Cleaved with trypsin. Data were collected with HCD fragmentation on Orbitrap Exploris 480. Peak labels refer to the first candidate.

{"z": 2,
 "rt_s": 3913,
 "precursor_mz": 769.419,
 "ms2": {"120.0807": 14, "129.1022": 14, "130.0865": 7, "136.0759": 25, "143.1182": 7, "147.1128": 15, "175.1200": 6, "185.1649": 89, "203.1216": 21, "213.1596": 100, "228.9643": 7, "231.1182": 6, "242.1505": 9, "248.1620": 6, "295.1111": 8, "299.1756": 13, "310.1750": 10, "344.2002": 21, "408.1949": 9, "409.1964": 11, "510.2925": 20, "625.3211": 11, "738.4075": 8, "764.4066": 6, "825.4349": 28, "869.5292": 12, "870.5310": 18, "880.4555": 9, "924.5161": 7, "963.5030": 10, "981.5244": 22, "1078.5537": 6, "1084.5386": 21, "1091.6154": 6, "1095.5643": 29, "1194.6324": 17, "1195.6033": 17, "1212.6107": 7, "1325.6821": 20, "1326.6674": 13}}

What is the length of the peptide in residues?
The peptide has 14 residues.

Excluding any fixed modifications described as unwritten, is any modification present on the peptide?
No reportable modification.

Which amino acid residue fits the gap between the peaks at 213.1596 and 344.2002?
The interval measures 131.0406 and matches methionine (M), residue mass 131.0405.

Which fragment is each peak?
{"y1": 147.1128, "y2": 310.1750, "y4": 510.2925, "y5": 625.3211, "y6": 738.4075, "y7": 825.4349, "y8": 924.5161, "y9": 981.5244, "y10": 1095.5643, "y11": 1194.6324, "y12": 1325.6821, "b2": 213.1596, "b3": 344.2002, "y1-H2O": 129.1022, "y1-NH3": 130.0865, "y9-H2O": 963.5030, "y10-NH3": 1078.5537, "a2": 185.1649, "internal-MV-CO": 203.1216, "internal-MV": 231.1182, "Imm-Y": 136.0759}

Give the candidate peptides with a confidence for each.
VIMVNGVSLDSLYK 99%